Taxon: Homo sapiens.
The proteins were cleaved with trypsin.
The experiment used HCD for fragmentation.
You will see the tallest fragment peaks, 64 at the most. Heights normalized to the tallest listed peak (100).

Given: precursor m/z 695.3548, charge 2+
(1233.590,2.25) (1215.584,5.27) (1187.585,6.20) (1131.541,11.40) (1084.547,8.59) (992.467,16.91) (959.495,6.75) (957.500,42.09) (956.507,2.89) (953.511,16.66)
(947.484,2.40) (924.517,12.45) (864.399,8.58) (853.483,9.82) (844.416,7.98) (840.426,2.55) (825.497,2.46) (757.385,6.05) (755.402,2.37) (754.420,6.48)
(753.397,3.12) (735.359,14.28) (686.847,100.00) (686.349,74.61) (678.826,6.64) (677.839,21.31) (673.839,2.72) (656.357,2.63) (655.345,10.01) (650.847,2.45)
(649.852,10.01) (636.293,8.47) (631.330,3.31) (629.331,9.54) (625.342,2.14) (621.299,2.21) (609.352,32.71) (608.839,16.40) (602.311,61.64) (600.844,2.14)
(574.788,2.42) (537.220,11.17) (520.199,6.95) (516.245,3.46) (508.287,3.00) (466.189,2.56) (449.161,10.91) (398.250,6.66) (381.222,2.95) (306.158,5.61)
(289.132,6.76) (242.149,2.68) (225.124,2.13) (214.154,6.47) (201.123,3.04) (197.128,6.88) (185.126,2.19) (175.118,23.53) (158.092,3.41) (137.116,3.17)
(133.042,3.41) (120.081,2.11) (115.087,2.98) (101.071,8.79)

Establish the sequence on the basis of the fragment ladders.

Precursor: m/z 695.3548; charge: 2+; neutral mass: 1388.695 Da.

y ions: C-terminus first, starting mass water plus a proton (19.018):
y1 175.118: +156.100 = R
y2 306.158: +131.040 = M
y3 466.189: +160.031 = C(+57.02)
y4 537.220: +71.031 = A
y5 636.293: +99.073 = V
y6 735.359: +99.066 = V
y7 864.399: +129.040 = E
y8 992.467: +128.068 = Q
Whole peptide (MH+) minus the last y ion: 397.24 = residues left unassigned

b ions: N-terminus first, starting mass one proton (1.007):
b2 242.149: +241.142 = a gap, perhaps L/I + Q
b3 398.250: +156.101 = R
b5 655.345: +257.095 = a gap, perhaps C(+57.02) + P, or E + Q
b6 754.420: +99.075 = V
b7 853.483: +99.063 = V
b8 924.517: +71.034 = A
b9 1084.547: +160.030 = C(+57.02)
b10 1215.584: +131.037 = M
From the end of the b ladder to the whole peptide (MH+, less water): 156.11 = R

Together the steps give [gap 241.142]RQEVVAC[Carbamidomethyl]MR, with each open stretch written as its mass.

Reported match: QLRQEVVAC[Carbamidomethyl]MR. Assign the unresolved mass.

241.142: QL, 241.143 by calculation
Whole peptide: calculated 1388.702 Da, measured 1388.695.

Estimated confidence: high
Labelled peaks:
175.12,y1
306.16,y2
466.19,y3
537.22,y4
636.29,y5
735.36,y6
864.40,y7
992.47,y8
574.79,y9++
631.33,y10++
242.15,b2
398.25,b3
655.35,b5
754.42,b6
853.48,b7
924.52,b8
1084.55,b9
1215.58,b10
158.09,y1-NH3
289.13,y2-NH3
449.16,y3-NH3
520.20,y4-NH3
1131.54,y9-NH3
225.12,b2-NH3
381.22,b3-NH3
508.29,b4-H2O
101.07,a1
214.15,a2
686.35,prec-H2O++
686.85,prec-NH3++
133.04,immonium C(cam)